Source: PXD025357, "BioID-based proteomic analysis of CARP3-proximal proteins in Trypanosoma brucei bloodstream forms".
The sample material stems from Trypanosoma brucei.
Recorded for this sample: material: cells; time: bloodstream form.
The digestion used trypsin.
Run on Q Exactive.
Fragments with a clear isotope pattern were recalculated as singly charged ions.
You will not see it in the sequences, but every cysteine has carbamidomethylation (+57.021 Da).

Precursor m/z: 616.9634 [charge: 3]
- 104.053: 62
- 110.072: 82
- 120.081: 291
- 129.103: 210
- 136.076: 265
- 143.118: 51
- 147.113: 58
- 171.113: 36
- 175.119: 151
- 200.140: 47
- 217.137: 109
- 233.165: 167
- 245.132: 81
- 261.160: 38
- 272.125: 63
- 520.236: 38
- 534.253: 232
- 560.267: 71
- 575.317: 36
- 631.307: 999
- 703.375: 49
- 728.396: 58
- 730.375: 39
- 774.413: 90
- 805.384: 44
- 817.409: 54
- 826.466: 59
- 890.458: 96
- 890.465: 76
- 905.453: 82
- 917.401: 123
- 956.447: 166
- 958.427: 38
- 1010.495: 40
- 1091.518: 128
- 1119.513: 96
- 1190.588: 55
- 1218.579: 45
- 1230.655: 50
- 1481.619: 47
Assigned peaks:
* 175.119 = y(1) +R
* 534.253 = y(4) +PMM
* 631.307 = y(5) +P
* 730.375 = y(6) +V
* 261.160 = b(2) +FL
* 956.447 = b(8)
* 1119.513 = b(9) +Y
* 1218.579 = b(10) +V
* 233.165 = a(2)
* 1091.518 = a(9)
* 1190.588 = a(10)
* 104.053 = immonium M
* 110.072 = immonium H
* 120.081 = immonium F
* 136.076 = immonium Y
Peptide candidates:
1) FLKEHGEDYVPPMMR: fairly high
Modifications: none
Calculated mass: 1847.8699 Da
Intensity explained: 62%
Bond coverage: 6 of 14
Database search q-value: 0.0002
Species: Trypanosoma brucei
Neutral mass: 1847.868 Da
Residues the ladder does not order: F1-L2, K3-D8, P12-M14